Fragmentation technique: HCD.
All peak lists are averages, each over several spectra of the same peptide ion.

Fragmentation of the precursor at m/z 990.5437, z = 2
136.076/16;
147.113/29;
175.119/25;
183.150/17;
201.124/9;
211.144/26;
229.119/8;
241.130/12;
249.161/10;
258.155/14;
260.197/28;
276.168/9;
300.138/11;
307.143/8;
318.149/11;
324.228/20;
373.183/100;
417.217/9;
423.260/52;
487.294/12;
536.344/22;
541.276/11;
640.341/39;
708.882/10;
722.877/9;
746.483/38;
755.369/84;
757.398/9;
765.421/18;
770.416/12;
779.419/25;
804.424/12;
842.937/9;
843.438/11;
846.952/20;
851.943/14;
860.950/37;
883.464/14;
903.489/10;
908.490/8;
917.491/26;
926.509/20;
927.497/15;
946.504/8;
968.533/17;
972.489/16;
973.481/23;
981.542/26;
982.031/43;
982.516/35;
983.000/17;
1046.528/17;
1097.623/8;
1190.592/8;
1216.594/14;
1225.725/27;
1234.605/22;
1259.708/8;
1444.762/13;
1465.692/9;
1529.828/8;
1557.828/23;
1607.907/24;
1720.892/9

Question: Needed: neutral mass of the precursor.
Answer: It is 1979.073 Da, since (m/z − 1.00728) × 2 gives that value.

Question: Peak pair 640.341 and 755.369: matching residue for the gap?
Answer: A difference of 115.028 is observed; it matches aspartate (D), residue mass 115.027.

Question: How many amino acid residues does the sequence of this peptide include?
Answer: The peptide has 17 residues.

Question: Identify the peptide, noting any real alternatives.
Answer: {"TRDPAVDKYSTPLLYLK": 0.99}

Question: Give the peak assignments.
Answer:
* 373.183 = b3
* 755.369 = b7
* 423.260 = y3
* 982.031 = p-NH3++
* 640.341 = b6
* 746.483 = y6
* 860.950 = b15++
* 982.516 = p-NH3++ M+1
* 147.113 = y1
* 260.197 = y2
* 1225.725 = y10
* 981.542 = p-H2O++
* 211.144 = internal PL
* 917.491 = b16++
* 779.419 = b14++
* 1607.907 = y14
* 1557.828 = b14
* 536.344 = y4
* 1234.605 = b11
* 324.228 = internal PLL
* 1046.528 = b9
* 183.150 = internal PL-CO
* 136.076 = immonium Y
* 1216.594 = b11-H2O
* 851.943 = b15-H2O++
* 883.464 = b8
* 258.155 = b2
* 487.294 = internal PLLY
* 770.416 = b14-H2O++
* 241.130 = b2-NH3
* 541.276 = b5
* 1720.892 = b15
* 722.877 = b13++
* 1529.828 = a14
* 908.490 = b16-H2O++
* 1097.623 = y9

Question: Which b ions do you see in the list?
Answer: b2, b3, b5, b6, b7, b8, b9, b11, b13, b14, b15 and b16.

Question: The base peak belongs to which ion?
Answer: The signal at m/z 373.183 is annotated b3: the first 3 residues (TRD), charge 1+.

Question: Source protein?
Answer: Serine acetyltransferase (cysE, P0A9D4), residues 90 to 106.